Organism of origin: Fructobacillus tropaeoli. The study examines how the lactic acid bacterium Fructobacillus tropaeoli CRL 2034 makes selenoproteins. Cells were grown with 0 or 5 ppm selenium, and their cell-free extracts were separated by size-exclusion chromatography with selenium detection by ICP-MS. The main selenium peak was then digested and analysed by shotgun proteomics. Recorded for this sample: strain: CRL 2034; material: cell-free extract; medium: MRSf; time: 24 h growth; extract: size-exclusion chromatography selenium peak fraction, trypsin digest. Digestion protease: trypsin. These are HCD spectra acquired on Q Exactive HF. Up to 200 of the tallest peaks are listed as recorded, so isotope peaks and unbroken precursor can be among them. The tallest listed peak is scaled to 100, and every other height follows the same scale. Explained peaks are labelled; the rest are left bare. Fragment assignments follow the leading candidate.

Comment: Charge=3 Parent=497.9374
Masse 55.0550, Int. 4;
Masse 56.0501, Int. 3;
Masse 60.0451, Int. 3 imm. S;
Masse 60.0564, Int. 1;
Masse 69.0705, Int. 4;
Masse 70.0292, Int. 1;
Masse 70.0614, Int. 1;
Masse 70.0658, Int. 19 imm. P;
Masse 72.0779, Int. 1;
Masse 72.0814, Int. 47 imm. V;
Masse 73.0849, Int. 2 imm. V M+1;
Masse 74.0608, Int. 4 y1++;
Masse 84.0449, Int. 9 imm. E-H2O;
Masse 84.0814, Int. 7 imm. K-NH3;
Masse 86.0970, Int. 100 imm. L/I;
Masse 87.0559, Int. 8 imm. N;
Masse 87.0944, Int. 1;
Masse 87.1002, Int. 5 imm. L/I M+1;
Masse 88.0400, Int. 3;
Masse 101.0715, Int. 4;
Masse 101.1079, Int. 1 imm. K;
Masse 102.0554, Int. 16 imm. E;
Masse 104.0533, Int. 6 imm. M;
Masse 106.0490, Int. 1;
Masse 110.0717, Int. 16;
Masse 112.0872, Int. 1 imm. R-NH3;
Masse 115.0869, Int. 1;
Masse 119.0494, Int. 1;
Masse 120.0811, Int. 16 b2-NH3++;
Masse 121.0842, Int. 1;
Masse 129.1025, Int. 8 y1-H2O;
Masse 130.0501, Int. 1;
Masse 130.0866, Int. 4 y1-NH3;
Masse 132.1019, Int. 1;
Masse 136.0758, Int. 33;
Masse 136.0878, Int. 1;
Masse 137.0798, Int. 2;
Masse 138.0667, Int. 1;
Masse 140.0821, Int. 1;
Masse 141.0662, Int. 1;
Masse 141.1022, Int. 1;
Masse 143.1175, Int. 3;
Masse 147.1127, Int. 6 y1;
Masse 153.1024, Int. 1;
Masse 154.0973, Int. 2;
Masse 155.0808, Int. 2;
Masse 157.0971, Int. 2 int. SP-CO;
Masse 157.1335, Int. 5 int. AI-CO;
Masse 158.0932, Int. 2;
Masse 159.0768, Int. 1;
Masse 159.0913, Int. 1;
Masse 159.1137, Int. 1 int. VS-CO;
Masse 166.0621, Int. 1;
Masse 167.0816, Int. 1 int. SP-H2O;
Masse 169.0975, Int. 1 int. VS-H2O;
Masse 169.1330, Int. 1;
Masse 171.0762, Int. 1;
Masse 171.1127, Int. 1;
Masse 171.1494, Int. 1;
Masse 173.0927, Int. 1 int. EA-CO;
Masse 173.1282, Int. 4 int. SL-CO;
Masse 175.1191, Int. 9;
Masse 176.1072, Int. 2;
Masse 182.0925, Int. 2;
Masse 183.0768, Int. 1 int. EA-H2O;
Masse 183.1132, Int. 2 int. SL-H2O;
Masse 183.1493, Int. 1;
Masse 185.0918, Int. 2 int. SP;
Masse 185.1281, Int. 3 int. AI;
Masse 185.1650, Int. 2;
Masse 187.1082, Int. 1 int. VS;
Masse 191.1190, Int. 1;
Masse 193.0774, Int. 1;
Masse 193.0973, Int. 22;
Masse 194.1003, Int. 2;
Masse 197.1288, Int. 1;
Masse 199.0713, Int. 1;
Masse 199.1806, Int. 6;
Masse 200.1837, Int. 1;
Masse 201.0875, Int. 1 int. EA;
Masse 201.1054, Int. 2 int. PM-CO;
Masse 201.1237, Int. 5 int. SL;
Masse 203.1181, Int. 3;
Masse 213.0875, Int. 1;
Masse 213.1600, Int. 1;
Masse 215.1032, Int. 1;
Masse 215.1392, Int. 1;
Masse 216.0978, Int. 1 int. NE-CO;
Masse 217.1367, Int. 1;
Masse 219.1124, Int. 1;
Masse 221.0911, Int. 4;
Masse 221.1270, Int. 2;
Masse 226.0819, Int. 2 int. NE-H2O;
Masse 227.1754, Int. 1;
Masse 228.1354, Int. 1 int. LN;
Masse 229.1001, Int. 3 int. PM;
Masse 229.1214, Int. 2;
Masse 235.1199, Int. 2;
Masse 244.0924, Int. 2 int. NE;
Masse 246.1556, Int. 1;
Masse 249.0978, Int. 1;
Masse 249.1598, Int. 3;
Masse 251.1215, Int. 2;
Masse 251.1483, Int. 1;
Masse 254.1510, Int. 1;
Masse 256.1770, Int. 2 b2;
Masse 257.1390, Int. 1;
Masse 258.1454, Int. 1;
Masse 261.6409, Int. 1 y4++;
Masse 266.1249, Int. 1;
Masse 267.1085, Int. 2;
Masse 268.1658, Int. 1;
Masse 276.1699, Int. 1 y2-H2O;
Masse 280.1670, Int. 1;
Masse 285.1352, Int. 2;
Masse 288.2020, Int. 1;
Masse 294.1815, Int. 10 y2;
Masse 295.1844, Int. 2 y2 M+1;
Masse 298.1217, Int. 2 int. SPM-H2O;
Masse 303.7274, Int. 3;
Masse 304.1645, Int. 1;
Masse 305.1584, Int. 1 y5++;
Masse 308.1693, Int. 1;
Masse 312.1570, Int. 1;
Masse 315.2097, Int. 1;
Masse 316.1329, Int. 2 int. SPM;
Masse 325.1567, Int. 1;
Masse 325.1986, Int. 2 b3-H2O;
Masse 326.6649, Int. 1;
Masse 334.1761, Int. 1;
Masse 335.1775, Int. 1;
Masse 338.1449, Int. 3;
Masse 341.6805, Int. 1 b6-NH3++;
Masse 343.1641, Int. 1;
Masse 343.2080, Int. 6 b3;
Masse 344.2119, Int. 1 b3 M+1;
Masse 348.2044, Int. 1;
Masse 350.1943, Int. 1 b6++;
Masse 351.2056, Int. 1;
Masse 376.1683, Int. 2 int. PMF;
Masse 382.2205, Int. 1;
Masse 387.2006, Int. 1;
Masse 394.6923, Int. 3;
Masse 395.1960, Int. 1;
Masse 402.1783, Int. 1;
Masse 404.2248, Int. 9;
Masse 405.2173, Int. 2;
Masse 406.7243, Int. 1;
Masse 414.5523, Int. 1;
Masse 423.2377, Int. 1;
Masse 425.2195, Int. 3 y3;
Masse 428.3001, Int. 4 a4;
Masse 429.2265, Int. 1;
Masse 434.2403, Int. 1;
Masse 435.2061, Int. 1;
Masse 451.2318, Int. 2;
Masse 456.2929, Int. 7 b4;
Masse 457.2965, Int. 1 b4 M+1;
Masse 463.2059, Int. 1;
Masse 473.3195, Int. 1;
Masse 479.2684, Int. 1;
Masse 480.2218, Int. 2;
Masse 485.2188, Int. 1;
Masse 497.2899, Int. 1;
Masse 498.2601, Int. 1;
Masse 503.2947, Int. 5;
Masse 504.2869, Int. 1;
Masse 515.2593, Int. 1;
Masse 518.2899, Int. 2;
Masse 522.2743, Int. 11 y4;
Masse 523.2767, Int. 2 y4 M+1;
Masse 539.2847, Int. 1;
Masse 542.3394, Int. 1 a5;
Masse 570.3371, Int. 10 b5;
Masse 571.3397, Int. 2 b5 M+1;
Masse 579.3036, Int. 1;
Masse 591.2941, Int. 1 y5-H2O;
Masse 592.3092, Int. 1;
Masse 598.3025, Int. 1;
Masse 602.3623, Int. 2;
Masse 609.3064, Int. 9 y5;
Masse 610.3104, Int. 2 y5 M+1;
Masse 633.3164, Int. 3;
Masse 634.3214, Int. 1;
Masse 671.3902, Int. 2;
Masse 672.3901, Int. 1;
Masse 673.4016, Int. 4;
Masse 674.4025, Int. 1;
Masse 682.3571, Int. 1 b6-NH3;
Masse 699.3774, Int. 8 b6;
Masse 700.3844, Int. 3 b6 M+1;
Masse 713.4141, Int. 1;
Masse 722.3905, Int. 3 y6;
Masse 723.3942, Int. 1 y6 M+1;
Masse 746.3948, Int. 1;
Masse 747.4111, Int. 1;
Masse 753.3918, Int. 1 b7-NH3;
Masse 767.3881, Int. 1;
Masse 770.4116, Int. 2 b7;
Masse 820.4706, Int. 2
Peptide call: RVSLNEAISPMFK (confident)
Formula: C66H110N18O19S
Calculated monoisotopic mass: 1490.7915 Da
Intensity explained: 60%
Bonds covered: 11 of 12
Protein match: Ribose-phosphate pyrophosphokinase (prsA, A0A3F3HGJ3)
Position in protein: 306-318
Measured neutral mass: 1490.790 Da
Residues the ladder does not order: R1-V2